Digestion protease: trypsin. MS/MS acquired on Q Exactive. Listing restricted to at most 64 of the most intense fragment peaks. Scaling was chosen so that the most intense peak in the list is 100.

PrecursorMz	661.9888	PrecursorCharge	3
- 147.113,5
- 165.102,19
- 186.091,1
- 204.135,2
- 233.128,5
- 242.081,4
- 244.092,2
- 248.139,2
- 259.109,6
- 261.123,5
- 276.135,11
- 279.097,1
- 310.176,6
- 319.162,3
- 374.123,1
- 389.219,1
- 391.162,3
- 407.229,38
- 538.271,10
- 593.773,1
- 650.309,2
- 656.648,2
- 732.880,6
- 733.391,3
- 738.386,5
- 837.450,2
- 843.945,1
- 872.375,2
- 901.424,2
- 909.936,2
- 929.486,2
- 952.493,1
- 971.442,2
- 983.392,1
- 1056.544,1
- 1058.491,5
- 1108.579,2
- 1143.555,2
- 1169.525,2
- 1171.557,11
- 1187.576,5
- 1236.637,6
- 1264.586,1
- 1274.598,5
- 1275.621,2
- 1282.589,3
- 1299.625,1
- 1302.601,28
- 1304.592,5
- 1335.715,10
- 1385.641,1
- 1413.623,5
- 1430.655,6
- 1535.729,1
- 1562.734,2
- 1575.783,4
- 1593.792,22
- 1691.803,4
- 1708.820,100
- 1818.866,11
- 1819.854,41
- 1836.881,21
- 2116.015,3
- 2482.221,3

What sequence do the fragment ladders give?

The precursor at m/z 661.9888, charge 3+, has a neutral mass of 1982.945 Da.

The y ions, taken from the C-terminus, build up from water plus a proton (19.018):
y1 147.113: +128.095 = K
y2 310.176: +163.063 = Y
y3 407.229: +97.053 = P
y4 538.271: +131.042 = M
y6 738.386: +200.115 = possibly L/I + S, or T + V (order not shown)
y7 837.450: +99.064 = V
y9 1108.579: +271.129 = possibly D + R (order not shown)
y10 1236.637: +128.058 = Q
y11 1335.715: +99.078 = V
y13 1593.792: +258.077 = perhaps E + E
y14 1708.820: +115.028 = D
y15 1836.881: +128.061 = Q
The last y ion falls 147.07 short of MH+, which corresponds to F

The b series goes from the N-terminus, and its starting value is a proton (1.007):
b2 276.135: +275.128 = possibly F + Q, or K + M(+15.99) (order not shown)
b3 391.162: +115.027 = D

That gives FQD{258.077}VQ{271.129}V{200.115}MPYK; these steps do not settle the rest.

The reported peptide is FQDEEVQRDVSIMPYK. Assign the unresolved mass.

258.077 Da is EE, whose residues add up to 258.085.
271.129 Da is RD, whose residues add up to 271.128.
200.115 Da is SI, whose residues add up to 200.116.
Peptide mass: 1982.941 Da (calculated).

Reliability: 0.99
Ions assigned: 1708.82 y14+; 407.23 y3+; 1593.79 y13+; 1836.88 y15+; 1818.87 y15-H2O+; 276.14 b2+; 538.27 y4+; 1335.72 y11+; 732.88 y12++; 259.11 b2-NH3+; 1236.64 y10+; 310.18 y2+; 147.11 y1+; 738.39 y6+; 261.12 y4-NH3++; 1691.80 y14-NH3+; 1575.78 y13-H2O+; 391.16 b3+; 1108.58 y9+; 909.94 y15-H2O++; 244.09 internal QD; 248.14 a2+; 837.45 y7+; 389.22 y3-H2O+